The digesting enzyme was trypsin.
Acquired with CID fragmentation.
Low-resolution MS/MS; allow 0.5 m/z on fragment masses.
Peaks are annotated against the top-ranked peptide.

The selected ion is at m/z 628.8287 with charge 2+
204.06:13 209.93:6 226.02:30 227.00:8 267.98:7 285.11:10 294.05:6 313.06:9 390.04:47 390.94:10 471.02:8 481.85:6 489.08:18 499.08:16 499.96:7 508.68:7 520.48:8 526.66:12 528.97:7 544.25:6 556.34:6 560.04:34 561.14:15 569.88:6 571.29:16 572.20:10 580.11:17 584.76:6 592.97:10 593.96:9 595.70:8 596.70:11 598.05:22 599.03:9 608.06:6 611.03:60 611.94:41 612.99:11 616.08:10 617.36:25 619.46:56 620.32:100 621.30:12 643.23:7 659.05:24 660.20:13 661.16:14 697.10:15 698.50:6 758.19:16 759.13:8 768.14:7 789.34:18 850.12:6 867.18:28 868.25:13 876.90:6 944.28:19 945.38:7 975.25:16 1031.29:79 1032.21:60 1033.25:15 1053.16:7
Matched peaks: 390.04 -> y4, 489.08 -> y5 +V, 560.04 -> y6 +A, 659.05 -> y7 +V, 758.19 -> y8 +V, 944.28 -> y10 +GE, 1031.29 -> y11 +S, 226.02 -> b2 +PQ, 313.06 -> b3 +S, 499.08 -> b5 +GE, 598.05 -> b6 +V, 697.10 -> b7 +V, 768.14 -> b8 +A, 867.18 -> b9 +V, 1053.16 -> b11 +GE, 481.85 -> b5-17, 850.12 -> b9-17, 471.02 -> a5 or y5-18, 580.11 -> y12^2+ or b6-18, 619.46 -> prec-18^2+, 390.94 -> y4 isotope, 499.96 -> b5 isotope, 561.14 -> y6 isotope, 599.03 -> b6 isotope, 660.20 -> y7 isotope, 759.13 -> y8 isotope, 868.25 -> b9 isotope, 945.38 -> y10 isotope, 1032.21 -> y11 isotope
ID: PQSGEVVAVGEGK (prob. 99%)
PTMs: none; Chemical formula: C53H89N15O20; Theoretical neutral mass: 1255.6408 Da; Bonds covered: 8 of 12